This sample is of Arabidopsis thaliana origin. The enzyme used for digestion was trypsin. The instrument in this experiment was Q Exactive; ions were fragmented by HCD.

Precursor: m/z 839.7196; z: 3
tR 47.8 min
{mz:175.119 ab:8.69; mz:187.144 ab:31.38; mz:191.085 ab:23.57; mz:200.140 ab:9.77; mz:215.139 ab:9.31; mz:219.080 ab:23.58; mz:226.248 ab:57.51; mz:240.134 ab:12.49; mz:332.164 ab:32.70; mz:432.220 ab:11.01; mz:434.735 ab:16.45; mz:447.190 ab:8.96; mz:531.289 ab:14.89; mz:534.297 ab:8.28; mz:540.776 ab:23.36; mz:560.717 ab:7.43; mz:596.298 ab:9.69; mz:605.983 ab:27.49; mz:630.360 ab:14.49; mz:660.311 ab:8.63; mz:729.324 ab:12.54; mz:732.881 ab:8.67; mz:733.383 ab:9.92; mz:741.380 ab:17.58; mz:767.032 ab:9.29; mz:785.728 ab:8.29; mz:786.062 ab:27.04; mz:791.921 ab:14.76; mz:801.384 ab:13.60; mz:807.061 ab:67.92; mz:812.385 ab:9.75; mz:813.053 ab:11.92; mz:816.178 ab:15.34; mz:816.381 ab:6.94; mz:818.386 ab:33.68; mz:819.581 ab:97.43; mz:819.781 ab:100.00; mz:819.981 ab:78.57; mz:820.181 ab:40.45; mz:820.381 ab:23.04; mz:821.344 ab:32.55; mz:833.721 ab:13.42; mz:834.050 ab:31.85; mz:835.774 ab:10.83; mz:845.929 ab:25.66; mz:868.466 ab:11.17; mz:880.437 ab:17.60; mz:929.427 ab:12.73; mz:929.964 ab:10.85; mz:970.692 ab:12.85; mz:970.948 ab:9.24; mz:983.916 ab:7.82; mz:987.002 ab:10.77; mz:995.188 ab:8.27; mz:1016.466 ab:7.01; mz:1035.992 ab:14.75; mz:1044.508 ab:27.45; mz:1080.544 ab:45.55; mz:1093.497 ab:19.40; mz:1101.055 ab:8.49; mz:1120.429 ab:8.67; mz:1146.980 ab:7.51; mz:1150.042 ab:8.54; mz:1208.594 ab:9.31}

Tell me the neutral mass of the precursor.
By the relation M = (m/z − 1.00728) × 3, M is 2516.137 Da.

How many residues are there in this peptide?
21 residues.

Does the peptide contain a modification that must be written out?
Yes, the peptide has oxidation on M1 and phosphorylation on S7.

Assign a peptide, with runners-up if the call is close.
M(ox)AIDNVS(ph)PEKQQPDTHVVQER, very high, 99%

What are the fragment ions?
| m/z | ion |
|---|---|
| 175.119 | y1 |
| 191.085 | a2 |
| 219.080 | b2 |
| 332.164 | b3 |
| 432.220 | y3 |
| 434.735 | y7++ |
| 447.190 | b4 |
| 531.289 | y4 |
| 540.776 | y9++ |
| 596.298 | y10-NH3++ |
| 630.360 | y5 |
| 729.324 | b7-H3PO4 |
| 732.881 | y12++ |
| 733.383 | y12++ isotope |
| 767.032 | y19+++ |
| 807.061 | p-H3PO4+++ |
| 818.386 | p-CH4SO+++ |
| 833.721 | p-H2O+++ |
| 834.050 | p-NH3+++ |
| 845.929 | y14++ |
| 868.466 | y7 |
| 880.437 | y15-H3PO4++ |
| 929.427 | y15++ |
| 987.002 | y17-H3PO4++ |
| 1035.992 | y17++ |
| 1044.508 | y18-H3PO4++ |
| 1080.544 | y9 |
| 1093.497 | y18++ |
| 1101.055 | y19-H3PO4++ |
| 1150.042 | y19++ |
| 1208.594 | y10 |